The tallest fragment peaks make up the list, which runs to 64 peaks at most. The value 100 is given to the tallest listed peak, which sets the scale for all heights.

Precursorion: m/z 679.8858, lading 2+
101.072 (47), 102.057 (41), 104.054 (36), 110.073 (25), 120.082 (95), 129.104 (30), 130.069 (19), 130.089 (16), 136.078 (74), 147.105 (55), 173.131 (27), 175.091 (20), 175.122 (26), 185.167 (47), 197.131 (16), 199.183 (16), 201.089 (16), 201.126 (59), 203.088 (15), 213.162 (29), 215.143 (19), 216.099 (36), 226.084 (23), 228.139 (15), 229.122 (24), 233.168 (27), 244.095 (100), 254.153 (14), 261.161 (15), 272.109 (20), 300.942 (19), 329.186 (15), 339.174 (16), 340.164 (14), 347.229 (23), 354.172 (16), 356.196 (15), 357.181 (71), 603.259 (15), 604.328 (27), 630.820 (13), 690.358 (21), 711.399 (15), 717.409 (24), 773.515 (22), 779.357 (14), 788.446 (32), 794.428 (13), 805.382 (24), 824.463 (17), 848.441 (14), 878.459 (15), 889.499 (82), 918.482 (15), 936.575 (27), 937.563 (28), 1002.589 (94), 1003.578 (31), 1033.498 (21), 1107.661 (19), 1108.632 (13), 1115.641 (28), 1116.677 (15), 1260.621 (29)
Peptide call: NEILTAIIQGMR
Estimated probability: 99%
Modifications: none
Error: +13.4 ppm
Share of listed intensity explained: 38%
Bond coverage: 7 of 11
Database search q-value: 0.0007
Precursor neutral mass: 1357.757 Da
Specificity: one end was not made by the enzyme
Residues whose order the peaks leave open: N1-E2, I8-M11
Peak identities: 175.122 y1 | 604.328 y5 | 717.409 y6 | 788.446 y7 | 889.499 y8 | 1002.589 y9 | 1115.641 y10 | 244.095 b2 | 357.181 b3 | 226.084 b2-H2O | 339.174 b3-H2O | 216.099 a2 | 329.186 a3 | 101.072 Q immonium | 102.057 E immonium | 104.054 M immonium

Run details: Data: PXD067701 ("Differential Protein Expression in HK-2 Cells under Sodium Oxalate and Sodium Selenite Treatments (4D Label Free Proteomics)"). The sample comes from Homo sapiens. Sample conditions: strain: HK-2; material: cells. Protease used: trypsin. Note that the data were acquired on Q Exactive with HCD fragmentation.